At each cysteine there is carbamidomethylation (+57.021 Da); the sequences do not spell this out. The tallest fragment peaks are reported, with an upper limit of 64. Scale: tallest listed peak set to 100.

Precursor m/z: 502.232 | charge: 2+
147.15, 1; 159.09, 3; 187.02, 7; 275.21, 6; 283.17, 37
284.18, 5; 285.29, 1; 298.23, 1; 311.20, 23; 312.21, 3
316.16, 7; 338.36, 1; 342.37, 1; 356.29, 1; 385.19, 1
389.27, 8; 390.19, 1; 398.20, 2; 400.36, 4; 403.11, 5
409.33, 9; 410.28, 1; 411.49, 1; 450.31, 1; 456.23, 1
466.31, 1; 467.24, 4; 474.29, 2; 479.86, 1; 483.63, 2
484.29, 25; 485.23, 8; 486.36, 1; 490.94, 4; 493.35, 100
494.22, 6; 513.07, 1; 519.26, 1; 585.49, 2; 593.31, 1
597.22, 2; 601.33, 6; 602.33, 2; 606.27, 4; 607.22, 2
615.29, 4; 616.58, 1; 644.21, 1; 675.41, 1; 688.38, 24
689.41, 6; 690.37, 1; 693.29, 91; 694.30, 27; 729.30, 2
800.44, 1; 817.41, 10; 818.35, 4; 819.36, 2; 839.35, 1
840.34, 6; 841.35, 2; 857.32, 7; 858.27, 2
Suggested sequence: YFSDCAIK - firm
Mods: only the fixed ones; Bonds covered: 4 of 7; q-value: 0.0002; Measured neutral mass: 1002.449 Da
Assignments:
- y5, 606.27
- y6, 693.29
- y7, 840.34
- b2, 311.20
- b3, 398.20
- b7, 857.32
- a2, 283.17
- prec-18^2, 493.35
- y5 isotope, 607.22
- y6 isotope, 694.30
- y7 isotope, 841.35
- b7 isotope, 858.27

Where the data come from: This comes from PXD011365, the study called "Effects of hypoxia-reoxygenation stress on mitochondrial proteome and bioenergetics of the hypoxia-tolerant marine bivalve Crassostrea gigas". Biological source: Magallana gigas. Sample conditions: material: gill mitochondria; extract: phosphoprotein-enriched mitochondrial proteins. For digestion, trypsin was used. The fragment scans are low resolution (about ±0.5 m/z).